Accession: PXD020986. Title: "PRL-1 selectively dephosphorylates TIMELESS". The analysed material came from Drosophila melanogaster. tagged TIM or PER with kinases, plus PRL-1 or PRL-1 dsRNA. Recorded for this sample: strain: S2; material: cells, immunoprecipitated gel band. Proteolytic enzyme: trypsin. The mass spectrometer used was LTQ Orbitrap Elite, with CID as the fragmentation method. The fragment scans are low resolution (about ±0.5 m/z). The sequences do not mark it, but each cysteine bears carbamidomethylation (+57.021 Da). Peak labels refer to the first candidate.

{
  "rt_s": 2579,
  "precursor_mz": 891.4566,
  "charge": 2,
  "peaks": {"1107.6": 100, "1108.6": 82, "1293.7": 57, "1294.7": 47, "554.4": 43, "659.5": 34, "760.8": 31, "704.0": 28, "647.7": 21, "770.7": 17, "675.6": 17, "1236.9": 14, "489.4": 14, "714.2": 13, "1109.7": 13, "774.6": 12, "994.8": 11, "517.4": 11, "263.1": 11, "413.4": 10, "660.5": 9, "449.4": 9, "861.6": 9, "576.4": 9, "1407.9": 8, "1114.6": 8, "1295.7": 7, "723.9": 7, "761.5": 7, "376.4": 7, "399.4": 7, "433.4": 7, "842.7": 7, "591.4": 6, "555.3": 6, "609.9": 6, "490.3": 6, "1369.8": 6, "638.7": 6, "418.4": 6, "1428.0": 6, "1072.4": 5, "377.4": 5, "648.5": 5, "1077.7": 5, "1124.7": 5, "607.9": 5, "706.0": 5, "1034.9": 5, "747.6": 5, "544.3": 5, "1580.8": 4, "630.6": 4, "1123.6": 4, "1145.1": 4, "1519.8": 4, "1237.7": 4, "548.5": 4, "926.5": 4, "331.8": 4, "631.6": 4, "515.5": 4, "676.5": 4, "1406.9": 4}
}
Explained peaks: 1107.6 y10; 1108.6 y10 M+1; 1293.7 y12; 1294.7 y12 M+1; 554.4 y10++; 659.5 y6; 760.8 y14++; 704.0 y13++; 647.7 y12++ or a6; 770.7 b7-H2O; 675.6 b6; 1236.9 y11; 489.4 y4 or b4; 774.6 y7; 994.8 y9; 263.1 b2; 660.5 y6 M+1; 376.4 b3; 1123.6 b10; 1519.8 y14; 676.5 b6 M+1; 1406.9 y13
Call: VYLIGEP[Oxidation]GYDGIKGER (strong)
Modified residues: oxidation on P7 | Molecular formula: C80H124N20O26 | Share of listed intensity explained: 68% | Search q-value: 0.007 | Measured neutral mass: 1780.899 Da